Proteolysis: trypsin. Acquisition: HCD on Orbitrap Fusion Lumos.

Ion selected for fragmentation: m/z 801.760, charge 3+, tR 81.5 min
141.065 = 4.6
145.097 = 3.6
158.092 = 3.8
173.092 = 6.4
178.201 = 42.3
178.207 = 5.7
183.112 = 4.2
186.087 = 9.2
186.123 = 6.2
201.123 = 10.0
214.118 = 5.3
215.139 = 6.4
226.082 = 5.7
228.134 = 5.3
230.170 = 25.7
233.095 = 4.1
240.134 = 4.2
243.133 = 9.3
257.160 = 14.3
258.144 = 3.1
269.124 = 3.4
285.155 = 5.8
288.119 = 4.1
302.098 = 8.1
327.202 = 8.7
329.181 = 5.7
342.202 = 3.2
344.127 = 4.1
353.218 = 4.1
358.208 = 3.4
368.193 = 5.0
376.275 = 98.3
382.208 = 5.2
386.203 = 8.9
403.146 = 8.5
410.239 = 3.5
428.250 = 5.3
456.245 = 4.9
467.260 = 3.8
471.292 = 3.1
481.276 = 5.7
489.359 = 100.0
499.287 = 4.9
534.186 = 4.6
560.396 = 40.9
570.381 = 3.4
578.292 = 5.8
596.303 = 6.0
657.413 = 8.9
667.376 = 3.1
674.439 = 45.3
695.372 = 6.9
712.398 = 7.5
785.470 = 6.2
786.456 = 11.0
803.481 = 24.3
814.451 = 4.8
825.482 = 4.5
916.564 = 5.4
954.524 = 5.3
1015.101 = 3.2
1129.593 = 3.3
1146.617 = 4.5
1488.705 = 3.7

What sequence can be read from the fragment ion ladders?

Taking the precursor at m/z 801.760 with its charge of 3+, we get a neutral mass of 2402.258 Da.

Take water plus a proton (19.018) as the start and read the y series from the C-terminus:
y1 376.275: +357.257 = K(+229.16)
y2 489.359: +113.084 = L/I
y3 560.396: +71.037 = A
y4 674.439: +114.043 = N
y5 803.481: +129.042 = E
y6 916.564: +113.083 = L/I
y8 1146.617: +230.053 = tentatively D + D
The last y ion falls 1256.65 short of MH+, which corresponds to an unread stretch

The b ladder begins at 1.007 (a proton) and is read from the N-terminus:
b ion 186.087: +185.080 = tentatively A + N, or G + Q, order unknown
b ion 285.155: +99.068 = V
b ion 386.203: +101.048 = T
b ion 499.287: +113.084 = L/I
b ion 712.398: +213.111 = tentatively G + R, or N + V, order unknown
b ion 825.482: +113.084 = L/I
b ion 954.524: +129.042 = E

Across the two ladders, b 954.524 to the complement of y 1146.617: 303.13 = tentatively M(+15.99) + R, order unknown

These singly charged ions give only part of the sequence: <185.080>VTL<213.111>LE<303.13><230.053>LENALK[+229.1629]. I and L are not distinguished.

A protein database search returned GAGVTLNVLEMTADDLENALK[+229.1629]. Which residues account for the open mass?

GAG weighs 185.080, for the gap of 185.080.
NV weighs 213.111, for the gap of 213.111.
MTA weighs 303.125, for the gap of 303.13.
DD weighs 230.054, for the gap of 230.053.
Calculated mass 2402.257 Da; observed 2402.258 Da.

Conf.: 0.99
Labelled peaks: 376.28 y_1, 489.36 y_2, 560.40 y_3, 674.44 y_4, 803.48 y_5, 916.56 y_6, 1146.62 y_8, 186.09 b_3, 285.16 b_4, 386.20 b_5, 499.29 b_6, 712.40 b_8, 825.48 b_9, 954.52 b_10, 657.41 y_4-NH3, 785.47 y_5-H2O, 786.46 y_5-NH3, 1129.59 y_8-NH3, 368.19 b_5-H2O, 481.28 b_6-H2O, 596.30 b_7-NH3, 695.37 b_8-NH3, 158.09 a_3, 257.16 a_4, 358.21 a_5, 471.29 a_6, 145.10 TA-CO internal, 173.09 TA internal, 183.11 VT-H2O internal, 186.12 NV-CO internal, 201.12 VT internal, 214.12 NV internal, 215.14 TL internal, 228.13 LN internal, 233.10 MT internal, 240.13 GVT-H2O internal, 243.13 LE internal, 258.14 GVT internal, 288.12 TAD internal, 302.10 ADD internal, 327.20 LNV internal, 329.18 TLN internal, 342.20 VLE internal, 403.15 TADD internal, 428.25 VTLN internal, 456.25 NVLE internal, 230.17 cleaved tag